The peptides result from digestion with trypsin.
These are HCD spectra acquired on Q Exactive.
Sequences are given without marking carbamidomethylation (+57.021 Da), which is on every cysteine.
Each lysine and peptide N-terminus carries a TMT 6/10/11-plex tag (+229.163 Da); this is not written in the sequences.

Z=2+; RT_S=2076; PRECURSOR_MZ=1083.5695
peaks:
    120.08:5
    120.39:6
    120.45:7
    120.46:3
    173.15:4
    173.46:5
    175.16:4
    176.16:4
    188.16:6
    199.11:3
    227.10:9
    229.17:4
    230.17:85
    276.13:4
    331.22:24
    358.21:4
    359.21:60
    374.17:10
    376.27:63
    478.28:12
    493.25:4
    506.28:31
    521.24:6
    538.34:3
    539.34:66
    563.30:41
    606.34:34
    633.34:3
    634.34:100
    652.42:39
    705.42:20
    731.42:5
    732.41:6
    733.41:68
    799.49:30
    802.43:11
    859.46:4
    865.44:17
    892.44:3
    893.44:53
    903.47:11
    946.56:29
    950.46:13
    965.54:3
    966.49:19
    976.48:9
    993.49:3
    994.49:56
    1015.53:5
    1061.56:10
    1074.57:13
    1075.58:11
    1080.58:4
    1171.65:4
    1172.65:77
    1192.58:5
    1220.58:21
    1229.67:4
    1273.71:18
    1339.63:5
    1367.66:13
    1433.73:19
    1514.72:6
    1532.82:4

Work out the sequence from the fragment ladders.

Precursor neutral mass is 2165.124 Da (m/z 1083.5695, charge state 2+).

y ladder, read from the C-terminal end, beginning with water plus a proton (19.018):
y1 376.27: +357.25 = K(+229.16)
y2 539.34: +163.07 = Y
y3 652.42: +113.08 = L/I
y4 799.49: +147.07 = F
y5 946.56: +147.07 = F
y7 1172.65: +226.09 = a gap that fits E + P (order open)
y8 1273.71: +101.06 = T
y9 1433.73: +160.02 = C(+57.02)
End of the y ladder to MH+: 732.40 = a gap (residues unknown)

For the b series, read from the N-terminus and start from a proton (1.007):
b1 359.21: +358.20 = E with the terminal +229.16
b2 506.28: +147.07 = F
b3 563.30: +57.02 = G
b4 634.34: +71.04 = A
b5 733.41: +99.07 = V
b6 893.44: +160.03 = C(+57.02)
b7 994.49: +101.05 = T
b9 1220.58: +226.09 = a gap that fits E + P (order open)
b10 1367.66: +147.08 = F
b11 1514.72: +147.06 = F
Delta (MH+ - H2O - last b): 633.40 = a gap (residues unknown)

What the steps support is EFGAVCT<gap 226.09>FFLYK; they leave the rest open. Read L as L or I.

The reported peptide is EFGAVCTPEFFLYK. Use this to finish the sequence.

- PE: calculated 226.095, observed 226.09
Its calculated mass is 2165.127 Da, and the precursor gives 2165.124.

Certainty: very strong
Peak assignments: 376.27 y1, 539.34 y2, 652.42 y3, 799.49 y4, 946.56 y5, 1172.65 y7, 1273.71 y8, 1433.73 y9, 802.43 y11^2+, 359.21 b1, 506.28 b2, 563.30 b3, 634.34 b4, 733.41 b5, 893.44 b6, 994.49 b7, 1220.58 b9, 1367.66 b10, 1514.72 b11, 976.48 b7-H2O, 331.22 a1, 478.28 a2, 606.34 a4, 705.42 a5, 865.44 a6, 966.49 a7, 1074.57 precursor-H2O^2+, 199.11 int TP, 227.10 int PE, 276.13 int FGA, 374.17 int PEF, 521.24 int PEFF, 120.08 Imm-F, 230.17 tag ion